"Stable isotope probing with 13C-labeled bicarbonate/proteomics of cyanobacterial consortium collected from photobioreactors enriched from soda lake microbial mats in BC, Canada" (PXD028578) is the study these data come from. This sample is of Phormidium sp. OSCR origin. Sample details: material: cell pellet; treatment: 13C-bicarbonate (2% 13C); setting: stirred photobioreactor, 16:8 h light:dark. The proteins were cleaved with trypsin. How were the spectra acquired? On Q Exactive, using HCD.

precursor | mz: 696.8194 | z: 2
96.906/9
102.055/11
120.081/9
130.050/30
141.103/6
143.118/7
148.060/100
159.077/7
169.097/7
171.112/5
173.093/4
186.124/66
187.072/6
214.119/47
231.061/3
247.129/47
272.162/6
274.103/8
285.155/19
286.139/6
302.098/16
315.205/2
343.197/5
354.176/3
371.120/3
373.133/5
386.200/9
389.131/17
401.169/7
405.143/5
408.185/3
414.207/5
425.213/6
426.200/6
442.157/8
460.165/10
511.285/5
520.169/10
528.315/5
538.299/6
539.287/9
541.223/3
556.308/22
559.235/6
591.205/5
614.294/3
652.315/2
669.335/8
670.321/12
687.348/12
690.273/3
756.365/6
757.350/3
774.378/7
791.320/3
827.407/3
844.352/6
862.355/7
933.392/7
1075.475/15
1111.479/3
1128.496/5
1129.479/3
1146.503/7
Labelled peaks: 148.060: y1, 247.129: y2, 214.119: b2, 285.155: b3, 386.200: b4, 556.308: b6, 687.348: b7, 774.378: b8, 1075.475: b11, 1146.503: b12, 130.050: y1-H2O, 425.213: b5-H2O, 426.200: b5-NH3, 538.299: b6-H2O, 539.287: b6-NH3, 669.335: b7-H2O, 670.321: b7-NH3, 756.365: b8-H2O, 757.350: b8-NH3, 827.407: b9-H2O, 1128.496: b12-H2O, 1129.479: b12-NH3, 186.124: a2, 528.315: a6, 143.118: int. VA-CO, 159.077: int. TG, 171.112: int. VA, 173.093: int. AT, 187.072: int. AD, 231.061: int. DD, 272.162: int. VAT, 274.103: int. SAD, 286.139: int. DAV, 302.098: int. ADD, 343.197: int. ATGL, 373.133: int. ADDA, 389.131: int. SADD, 401.169: int. DDAV, 405.143: int. MSAD, 102.055: immonium E
Match: NVATGLMSADDAVE
How sure: 0.99
PTMs: none
Calculated mass: 1391.6239 Da
Precursor error: +0.3 ppm
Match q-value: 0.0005
Observed mass: 1391.624 Da
Termini: one end was not made by the enzyme
Residues the ladder does not order: N1-V2, G5-L6, A9-D11